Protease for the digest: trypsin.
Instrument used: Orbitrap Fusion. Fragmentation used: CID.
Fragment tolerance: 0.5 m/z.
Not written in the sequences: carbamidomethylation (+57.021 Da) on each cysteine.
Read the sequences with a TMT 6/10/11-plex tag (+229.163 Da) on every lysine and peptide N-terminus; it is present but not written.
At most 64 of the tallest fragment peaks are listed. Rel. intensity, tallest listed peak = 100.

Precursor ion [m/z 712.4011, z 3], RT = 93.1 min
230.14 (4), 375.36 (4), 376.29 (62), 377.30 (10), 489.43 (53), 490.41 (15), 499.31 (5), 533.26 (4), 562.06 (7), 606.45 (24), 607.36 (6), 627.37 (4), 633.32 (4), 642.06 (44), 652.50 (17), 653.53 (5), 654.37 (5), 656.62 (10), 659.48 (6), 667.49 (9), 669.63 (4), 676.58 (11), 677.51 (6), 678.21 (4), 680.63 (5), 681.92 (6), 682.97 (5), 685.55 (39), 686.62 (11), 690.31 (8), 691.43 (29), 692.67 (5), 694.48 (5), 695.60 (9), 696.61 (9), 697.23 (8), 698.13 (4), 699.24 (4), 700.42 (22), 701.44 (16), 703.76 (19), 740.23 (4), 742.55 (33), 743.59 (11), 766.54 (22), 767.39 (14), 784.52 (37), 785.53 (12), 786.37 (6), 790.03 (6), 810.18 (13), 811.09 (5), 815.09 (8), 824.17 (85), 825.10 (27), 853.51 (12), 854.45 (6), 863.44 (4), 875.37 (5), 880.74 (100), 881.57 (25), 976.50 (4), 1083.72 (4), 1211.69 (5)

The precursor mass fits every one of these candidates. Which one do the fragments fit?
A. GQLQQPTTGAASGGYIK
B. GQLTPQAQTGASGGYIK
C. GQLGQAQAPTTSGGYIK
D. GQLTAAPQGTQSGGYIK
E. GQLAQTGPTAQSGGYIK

A

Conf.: 99%
Identified fragments: 376.29 y1; 377.30 y1 M+1; 489.43 y2; 490.41 y2 M+1; 562.06 b9-H2O^2; 606.45 b10^2; 642.06 b11^2; 652.50 y3; 653.53 y3 M+1; 667.49 y12-H2O^2; 676.58 y12^2 or b12-H2O^2; 685.55 b12^2; 691.43 y4-H2O; 742.55 b14^2; 766.54 y5; 784.52 b5; 785.53 b5 M+1; 815.09 b15-H2O^2; 824.17 b15^2; 853.51 y6; 854.45 y6 M+1; 880.74 b16^2; 1083.72 b8; 1211.69 b10